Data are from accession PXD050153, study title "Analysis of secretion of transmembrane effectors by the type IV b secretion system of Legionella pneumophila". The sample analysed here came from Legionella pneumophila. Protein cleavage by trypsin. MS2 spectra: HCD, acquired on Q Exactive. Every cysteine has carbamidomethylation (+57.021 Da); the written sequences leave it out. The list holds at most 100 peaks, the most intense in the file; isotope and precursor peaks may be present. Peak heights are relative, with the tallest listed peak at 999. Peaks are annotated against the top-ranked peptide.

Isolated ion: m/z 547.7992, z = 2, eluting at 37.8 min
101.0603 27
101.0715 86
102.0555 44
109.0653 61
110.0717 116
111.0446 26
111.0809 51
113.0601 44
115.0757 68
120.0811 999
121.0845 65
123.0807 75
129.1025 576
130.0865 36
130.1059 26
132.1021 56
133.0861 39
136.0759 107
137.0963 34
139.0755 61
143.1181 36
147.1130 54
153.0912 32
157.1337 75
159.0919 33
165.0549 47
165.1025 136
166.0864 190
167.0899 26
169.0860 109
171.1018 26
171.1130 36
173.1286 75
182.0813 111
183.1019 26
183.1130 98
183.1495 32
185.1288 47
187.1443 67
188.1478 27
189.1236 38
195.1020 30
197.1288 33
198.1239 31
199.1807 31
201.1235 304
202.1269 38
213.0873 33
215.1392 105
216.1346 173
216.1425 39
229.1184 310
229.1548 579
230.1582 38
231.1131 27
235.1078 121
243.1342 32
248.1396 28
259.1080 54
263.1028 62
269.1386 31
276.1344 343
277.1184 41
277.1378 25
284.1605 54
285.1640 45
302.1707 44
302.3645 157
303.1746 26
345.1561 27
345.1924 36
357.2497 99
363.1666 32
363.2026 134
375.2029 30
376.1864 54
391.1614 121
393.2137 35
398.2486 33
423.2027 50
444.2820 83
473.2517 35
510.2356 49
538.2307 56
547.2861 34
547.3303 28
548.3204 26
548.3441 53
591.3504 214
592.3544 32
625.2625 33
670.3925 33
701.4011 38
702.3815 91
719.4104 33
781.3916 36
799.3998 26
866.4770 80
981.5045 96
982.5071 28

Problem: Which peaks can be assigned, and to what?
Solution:
- 132.1021: y1
- 229.1548: y2
- 357.2497: y3
- 444.2820: y4
- 591.3504: y5
- 719.4104: y6
- 866.4770: y7
- 981.5045: y8
- 229.1184: b2
- 376.1864: b3
- 701.4011: y6-H2O
- 702.3815: y6-NH3
- 201.1235: a2
- 345.1561: internal QFS-H2O
- 345.1924: internal FSK-H2O
- 363.1666: internal QFS
- 363.2026: internal FSK
- 391.1614: internal DFQ
- 423.2027: internal FQF
- 510.2356: internal FQFS
- 538.2307: internal DFQF
- 101.0715: imm. Q
- 120.0811: imm. F
- 121.0845: imm. F M+1
- 202.1269: a2 M+1
- 230.1582: y2 M+1
- 592.3544: y5 M+1
- 982.5071: y8 M+1

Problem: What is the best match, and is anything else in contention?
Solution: IDFQFSKPL - 99%

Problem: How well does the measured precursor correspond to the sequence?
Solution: Calculation gives m/z 547.7977, hence an error of +2.8 ppm.